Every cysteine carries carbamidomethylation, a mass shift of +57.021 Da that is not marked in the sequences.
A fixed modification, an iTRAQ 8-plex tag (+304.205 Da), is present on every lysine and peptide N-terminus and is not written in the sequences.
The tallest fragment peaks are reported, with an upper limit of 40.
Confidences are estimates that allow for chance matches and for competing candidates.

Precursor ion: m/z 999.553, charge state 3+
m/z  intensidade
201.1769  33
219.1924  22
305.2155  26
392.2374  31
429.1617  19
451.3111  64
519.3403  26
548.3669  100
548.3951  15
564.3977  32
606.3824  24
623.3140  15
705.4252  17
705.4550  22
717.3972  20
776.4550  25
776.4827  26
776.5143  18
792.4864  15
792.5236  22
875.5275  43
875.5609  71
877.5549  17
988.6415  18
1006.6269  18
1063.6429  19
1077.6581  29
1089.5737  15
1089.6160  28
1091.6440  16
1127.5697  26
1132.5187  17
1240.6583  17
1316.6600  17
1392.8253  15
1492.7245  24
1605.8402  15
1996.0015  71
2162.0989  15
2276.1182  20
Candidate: TLSVAVTNDNGDITTIADVVELK - 0.99
Formula: C116[13C]14H222N32[15N]2O45
Theoretical neutral mass: 2995.6539 Da
Matched intensity: 35%
Source protein: Legume lectin domain-containing protein (Ahy_A09g041436, A0A445BCS4)
Interpreted peaks:
305.22  tag ion
451.31  y1
519.34  b2
564.40  y2
606.38  b3
705.46  b4
776.48  b5
792.52  y4
875.56  b6
1006.63  y6
1077.66  y7
1392.83  y10

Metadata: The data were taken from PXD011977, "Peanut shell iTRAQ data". Sample organism: Arachis hypogaea. Sample conditions: run type: fraction series; material: shell; extract: high-pH reversed-phase peptide fraction; itraq channels: mixed treatment conditions. The protease used was trypsin. Recorded on TripleTOF 5600.